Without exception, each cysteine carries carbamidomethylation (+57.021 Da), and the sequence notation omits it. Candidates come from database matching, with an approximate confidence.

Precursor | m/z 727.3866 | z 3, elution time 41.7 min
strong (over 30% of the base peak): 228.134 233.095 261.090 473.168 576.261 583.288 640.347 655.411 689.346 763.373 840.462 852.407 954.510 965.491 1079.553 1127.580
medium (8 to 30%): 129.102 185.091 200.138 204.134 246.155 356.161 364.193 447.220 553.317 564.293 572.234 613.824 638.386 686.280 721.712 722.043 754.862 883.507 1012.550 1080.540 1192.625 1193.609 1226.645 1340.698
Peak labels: 246.155 (y2); 553.317 (y5); 640.347 (y6); 364.193 (y7++); 840.462 (y8); 954.510 (y9); 763.373 (y14++); 655.411 (b6); 883.507 (b8); 1012.550 (b9); 1127.580 (b10); 564.293 (b10++); 1226.645 (b11); 613.824 (b11++); 1340.698 (b12); 754.862 (y14-NH3++); 638.386 (b6-NH3); 721.712 (precursor-NH3+++); 200.138 (int(LN-CO)); 228.134 (int(LN)); 233.095 (int(ME-CO)); 261.090 (int(ME)); 473.168 (int(PMED)); 572.234 (int(PMEDV)); 686.280 (int(PMEDVN)); 722.043 (precursor-NH3+++ iso1)
What it could be:
  KSLLNVPMEDVNLSSGHIAR - 99%
Modified residues: none
Bonds covered: 10 of 19
Source protein: MORC family CW-type zinc finger protein 1 (MORC1, Q86VD1)
Protein positions: 774-793

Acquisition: Biological source: Homo sapiens. Fragmentation was carried out by HCD.